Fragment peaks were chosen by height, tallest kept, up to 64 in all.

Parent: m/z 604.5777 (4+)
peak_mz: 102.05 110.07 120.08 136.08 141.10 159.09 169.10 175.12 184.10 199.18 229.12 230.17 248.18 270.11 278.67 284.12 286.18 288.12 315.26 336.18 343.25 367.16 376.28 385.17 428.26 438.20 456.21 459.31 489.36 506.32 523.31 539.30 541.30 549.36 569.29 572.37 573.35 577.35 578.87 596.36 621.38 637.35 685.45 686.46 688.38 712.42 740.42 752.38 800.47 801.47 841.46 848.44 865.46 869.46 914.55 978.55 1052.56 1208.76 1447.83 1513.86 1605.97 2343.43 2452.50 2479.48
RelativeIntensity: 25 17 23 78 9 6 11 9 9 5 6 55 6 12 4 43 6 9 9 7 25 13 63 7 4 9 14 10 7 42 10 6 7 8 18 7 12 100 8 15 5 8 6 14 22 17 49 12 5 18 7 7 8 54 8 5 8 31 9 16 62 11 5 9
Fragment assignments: b3 at 577.35 | imm Y at 136.08 | y1 at 376.28 | intact tag at 230.17 | b5 at 869.46 | b4 at 740.42 | PAD internal at 284.12 | b2 at 506.32 | imm E at 102.05 | b1 at 343.25 | y4-CH4SO at 688.38 | PADTAL internal at 569.29 | y5-CH4SO at 801.47 | a4 at 712.42 | PADTA internal at 456.21 | y3-CH4SO at 573.35 | ADT-H2O internal at 270.11 | y4 at 752.38 | PA internal at 169.10 | y2-CH4SO at 459.31 | y2 at 523.31 | a1 at 315.26 | ADT internal at 288.12 | PA-CO internal at 141.10 | y6-CH4SO at 914.55 | a3 at 549.36 | y5 at 865.46 | y3 at 637.35 | a5 at 841.46 | y5-NH3 at 848.44 | PADT internal at 385.17 | TAL internal at 286.18 | LD internal at 229.12 | y6 at 978.55
Candidates: {"(+229.16)-LYAYEPADTALLLDNM(+15.99)K(+229.16)": "99%"}
Elemental formula: C104[13C]8H177N21[15N]2O33S
Backbone bonds with an ion: 11 of 16
Source protein: Anterior gradient protein 2 homolog (AGR2, O95994)
Residues: 149-165

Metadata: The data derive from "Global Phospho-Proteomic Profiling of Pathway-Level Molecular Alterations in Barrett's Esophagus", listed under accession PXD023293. Species of origin: Homo sapiens. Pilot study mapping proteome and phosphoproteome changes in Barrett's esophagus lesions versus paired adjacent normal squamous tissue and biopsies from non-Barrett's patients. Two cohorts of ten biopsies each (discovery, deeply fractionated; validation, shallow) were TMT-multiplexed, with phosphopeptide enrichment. The sample: material: esophageal biopsy; multiplexed: Barrett's esophagus, paired adjacent normal and non-Barrett's control biopsies. Peptides were produced with trypsin as the protease. MS used: Q Exactive HF-X. These are deconvoluted peaks, so an ion of higher charge, the precursor included, can appear at its 1+ m/z.